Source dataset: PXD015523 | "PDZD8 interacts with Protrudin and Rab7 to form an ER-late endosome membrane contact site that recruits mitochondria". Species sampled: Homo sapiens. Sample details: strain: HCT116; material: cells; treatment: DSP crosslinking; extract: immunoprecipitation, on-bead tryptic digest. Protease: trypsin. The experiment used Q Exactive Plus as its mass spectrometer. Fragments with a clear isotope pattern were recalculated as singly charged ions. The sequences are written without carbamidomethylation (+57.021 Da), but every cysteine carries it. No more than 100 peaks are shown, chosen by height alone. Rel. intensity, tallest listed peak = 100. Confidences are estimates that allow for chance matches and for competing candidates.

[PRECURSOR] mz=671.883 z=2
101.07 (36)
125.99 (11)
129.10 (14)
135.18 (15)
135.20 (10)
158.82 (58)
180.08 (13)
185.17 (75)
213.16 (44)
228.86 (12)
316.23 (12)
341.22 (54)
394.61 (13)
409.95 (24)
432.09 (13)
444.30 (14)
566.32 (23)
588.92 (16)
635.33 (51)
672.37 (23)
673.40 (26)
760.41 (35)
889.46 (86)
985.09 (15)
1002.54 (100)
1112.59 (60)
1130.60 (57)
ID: VLQLEEELTLR
How sure: 90%
Modified residues: none
Theoretical neutral mass: 1341.7504 Da
Intensity explained: 63%
Backbone bonds with an ion: 4 of 10
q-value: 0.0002
Neutral mass: 1341.751 Da
Residues whose order the peaks leave open: V1-L2, E6-R11
Interpreted peaks: 101.07 immonium Q; 185.17 a2; 213.16 b2; 341.22 b3; 566.32 b5-NH3; 760.41 y6; 889.46 y7; 1002.54 y8; 1112.59 y9-H2O; 1130.60 y9